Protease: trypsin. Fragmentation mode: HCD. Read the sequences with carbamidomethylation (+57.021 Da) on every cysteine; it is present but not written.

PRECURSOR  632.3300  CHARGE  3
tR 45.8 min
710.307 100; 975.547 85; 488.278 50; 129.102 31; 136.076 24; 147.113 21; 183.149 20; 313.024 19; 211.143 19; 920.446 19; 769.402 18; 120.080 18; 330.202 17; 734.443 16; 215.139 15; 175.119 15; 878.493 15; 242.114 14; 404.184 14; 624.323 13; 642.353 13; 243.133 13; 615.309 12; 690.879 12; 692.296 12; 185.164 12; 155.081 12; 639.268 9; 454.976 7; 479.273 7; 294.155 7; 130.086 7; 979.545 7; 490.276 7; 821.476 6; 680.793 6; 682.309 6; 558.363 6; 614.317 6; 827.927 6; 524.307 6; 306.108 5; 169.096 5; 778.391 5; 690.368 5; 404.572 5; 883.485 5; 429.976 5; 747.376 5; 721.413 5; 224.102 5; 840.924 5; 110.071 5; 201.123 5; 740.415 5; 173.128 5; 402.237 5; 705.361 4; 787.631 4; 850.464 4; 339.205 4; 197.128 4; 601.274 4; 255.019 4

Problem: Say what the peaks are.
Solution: 710.307 is b7 | 975.547 is y9 | 488.278 is y9++ | 129.102 is y1-H2O | 136.076 is imm(Y) | 147.113 is y1 | 183.149 is PI-CO internal | 211.143 is PI internal | 920.446 is b9 | 734.443 is y6 | 215.139 is TI internal | 878.493 is y8 | 242.114 is PGS internal | 404.184 is b8++ | 615.309 is PGSPLY internal | 692.296 is b7-H2O | 155.081 is PG internal | 639.268 is b6 | 479.273 is y9-H2O++ | 294.155 is b3 | 130.086 is y1-NH3 | 821.476 is y7 | 682.309 is a7 | 524.307 is y4 | 169.096 is AP internal | 224.102 is PGS-H2O internal | 110.071 is imm(H) | 201.123 is VT internal | 173.128 is VT-CO internal | 402.237 is y7-H2O++ | 197.128 is TI-H2O internal

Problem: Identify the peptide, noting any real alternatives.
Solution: GHVTQ[+0.9840]DAPIPGSPLYTIK (highly likely)

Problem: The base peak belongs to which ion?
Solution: m/z 710.307 represents b7, namely the first 7 residues (GHVTQDA), charge 1+.

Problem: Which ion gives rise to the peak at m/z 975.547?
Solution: The peak at m/z 975.547 is y9: the last 9 residues (PGSPLYTIK), charge 1+.

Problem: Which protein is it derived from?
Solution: 116 kDa U5 small nuclear ribonucleoprotein component (EFTUD2, Q15029), residues 855 to 872.

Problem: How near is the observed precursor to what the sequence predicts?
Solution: Referenced to the computed m/z of 632.3352, the error is -8.1 ppm.